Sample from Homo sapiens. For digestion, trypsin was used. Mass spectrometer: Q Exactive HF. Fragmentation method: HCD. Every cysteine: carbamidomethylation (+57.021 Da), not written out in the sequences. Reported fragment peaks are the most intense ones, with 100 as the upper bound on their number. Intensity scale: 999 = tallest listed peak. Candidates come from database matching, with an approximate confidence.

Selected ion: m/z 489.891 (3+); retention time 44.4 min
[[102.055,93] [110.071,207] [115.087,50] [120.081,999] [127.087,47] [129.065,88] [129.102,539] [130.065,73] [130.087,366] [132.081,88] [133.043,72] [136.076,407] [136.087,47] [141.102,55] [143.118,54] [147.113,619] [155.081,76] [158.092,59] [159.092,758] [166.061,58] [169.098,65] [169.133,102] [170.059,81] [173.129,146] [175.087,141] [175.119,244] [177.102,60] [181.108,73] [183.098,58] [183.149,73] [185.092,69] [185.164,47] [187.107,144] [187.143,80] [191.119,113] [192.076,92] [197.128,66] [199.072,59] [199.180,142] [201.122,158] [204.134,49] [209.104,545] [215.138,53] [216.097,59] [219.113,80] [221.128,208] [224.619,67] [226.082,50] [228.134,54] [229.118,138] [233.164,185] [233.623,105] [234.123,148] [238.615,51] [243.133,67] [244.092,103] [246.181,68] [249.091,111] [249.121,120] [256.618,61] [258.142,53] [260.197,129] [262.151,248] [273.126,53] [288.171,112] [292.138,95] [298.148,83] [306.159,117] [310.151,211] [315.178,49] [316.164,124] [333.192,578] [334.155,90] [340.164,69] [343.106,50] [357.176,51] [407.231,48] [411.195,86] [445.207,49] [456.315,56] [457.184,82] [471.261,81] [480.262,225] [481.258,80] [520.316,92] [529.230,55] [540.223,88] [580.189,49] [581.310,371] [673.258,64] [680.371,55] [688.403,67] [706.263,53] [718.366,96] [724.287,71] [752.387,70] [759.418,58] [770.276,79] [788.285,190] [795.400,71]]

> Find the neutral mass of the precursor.
Mass (neutral) 1466.651 Da, computed as (m/z − 1.00728) × 3.

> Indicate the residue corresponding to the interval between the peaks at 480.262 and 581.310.
The distance between the peaks is 101.048, which fits the residue mass of threonine (T), 101.048.

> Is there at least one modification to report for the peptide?
The answer is yes: oxidation on M4.

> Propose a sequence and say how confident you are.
{"AHTM[Oxidation]TDDVTFWK": "almost certain"}

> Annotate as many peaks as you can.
[(110.07, "H immonium"), (120.08, "F immonium"), (129.10, "y1-H2O+"), (130.09, "y1-NH3+"), (147.11, "y1+"), (159.09, "W immonium"), (173.13, "internal-VT-CO"), (181.11, "a2+"), (201.12, "internal-VT"), (209.10, "b2+"), (221.13, "internal-TF-CO"), (249.09, "internal-TM[Oxidation]"), (249.12, "internal-TF"), (292.14, "b3-H2O+"), (306.16, "internal-FW-CO"), (310.15, "b3+"), (316.16, "y2-NH3+"), (333.19, "y2+"), (334.16, "internal-FW"), (457.18, "b4+"), (480.26, "y3+"), (540.22, "b5-H2O+"), (581.31, "y4+"), (673.26, "b6+"), (680.37, "y5+"), (724.29, "b7-CH4SO+"), (770.28, "b7-H2O+"), (788.29, "b7+"), (795.40, "y6+")]